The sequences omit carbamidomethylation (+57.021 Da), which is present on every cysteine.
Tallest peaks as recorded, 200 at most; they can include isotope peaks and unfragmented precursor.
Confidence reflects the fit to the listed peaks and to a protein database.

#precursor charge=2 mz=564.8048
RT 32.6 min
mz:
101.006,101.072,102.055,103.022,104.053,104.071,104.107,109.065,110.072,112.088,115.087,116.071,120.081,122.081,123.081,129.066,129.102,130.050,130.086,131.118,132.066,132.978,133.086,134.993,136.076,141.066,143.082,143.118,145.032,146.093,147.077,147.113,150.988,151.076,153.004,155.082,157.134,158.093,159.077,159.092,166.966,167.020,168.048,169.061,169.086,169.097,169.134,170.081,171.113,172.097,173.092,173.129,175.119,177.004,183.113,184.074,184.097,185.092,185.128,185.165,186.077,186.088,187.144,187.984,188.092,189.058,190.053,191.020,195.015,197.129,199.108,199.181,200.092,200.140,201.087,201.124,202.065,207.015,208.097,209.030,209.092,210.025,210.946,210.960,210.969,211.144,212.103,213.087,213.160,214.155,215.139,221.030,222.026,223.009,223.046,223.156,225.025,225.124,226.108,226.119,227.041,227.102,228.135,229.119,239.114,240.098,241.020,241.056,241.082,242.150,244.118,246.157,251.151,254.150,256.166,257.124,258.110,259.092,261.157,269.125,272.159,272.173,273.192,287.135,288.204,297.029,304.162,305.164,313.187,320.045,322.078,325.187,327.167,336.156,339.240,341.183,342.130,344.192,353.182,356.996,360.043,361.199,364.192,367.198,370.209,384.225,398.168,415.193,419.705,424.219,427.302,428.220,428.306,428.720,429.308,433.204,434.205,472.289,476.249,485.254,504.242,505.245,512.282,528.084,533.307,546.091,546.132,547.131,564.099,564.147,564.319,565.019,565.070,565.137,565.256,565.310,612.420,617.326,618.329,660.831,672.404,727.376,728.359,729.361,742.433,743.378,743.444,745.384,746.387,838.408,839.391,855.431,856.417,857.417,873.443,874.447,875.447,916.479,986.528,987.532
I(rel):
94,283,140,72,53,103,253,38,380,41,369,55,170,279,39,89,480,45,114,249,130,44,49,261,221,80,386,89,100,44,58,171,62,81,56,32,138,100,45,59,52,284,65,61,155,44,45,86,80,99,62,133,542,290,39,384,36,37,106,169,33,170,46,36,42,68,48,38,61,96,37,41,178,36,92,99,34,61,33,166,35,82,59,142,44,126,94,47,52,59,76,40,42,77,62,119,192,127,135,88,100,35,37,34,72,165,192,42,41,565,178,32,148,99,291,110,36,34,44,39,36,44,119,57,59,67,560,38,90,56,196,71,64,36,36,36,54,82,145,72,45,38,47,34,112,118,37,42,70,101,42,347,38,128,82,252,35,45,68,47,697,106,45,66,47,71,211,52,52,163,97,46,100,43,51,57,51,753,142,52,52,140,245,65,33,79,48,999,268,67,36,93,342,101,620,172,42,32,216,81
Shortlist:
#1 AALQQLAEER - near certain, 99%
Modified residues: none | Elemental formula: C47H81N15O17 | Calculated monoisotopic mass: 1127.5935 Da | Matched intensity: 38%
Annotation: 745.384: y6; 617.326: y5; 504.242: y4; 873.443: y7; 304.162: y2; 175.119: y1; 143.082: b2; 115.087: a2; 428.220: y7-H2O^2; 856.417: y7-NH3; 256.166: b3; 101.072: Imm-Q; 746.387: y6 isotope; 433.204: y3; 728.359: y6-NH3; 986.528: y8; 874.447: y7 isotope; 618.329: y5 isotope; 102.055: Imm-E; 727.376: y6-H2O; 428.720: y7-H2O^2 isotope; 384.225: b4; 370.209: internal LQQ; 505.245: y4 isotope; 857.417: y7-NH3 isotope; 158.093: y1-NH3; 855.431: y7-H2O; 313.187: internal ALQ; 987.532: y8 isotope; 729.361: y6-NH3 isotope; 287.135: y2-NH3; 364.192: y6-H2O^2; 485.254: y8-NH3^2; 512.282: b5; 875.447: y7 2nd isotope; 415.193: y3-H2O; 112.088: Imm-R-NH3; 305.164: y2 isotope; 434.205: y3 isotope; 367.198: b4-NH3

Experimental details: Taxonomy: Macrostomum lignano. The sample: strain: DV1. The peptides result from digestion with trypsin. Run on Q Exactive, fragmented with HCD.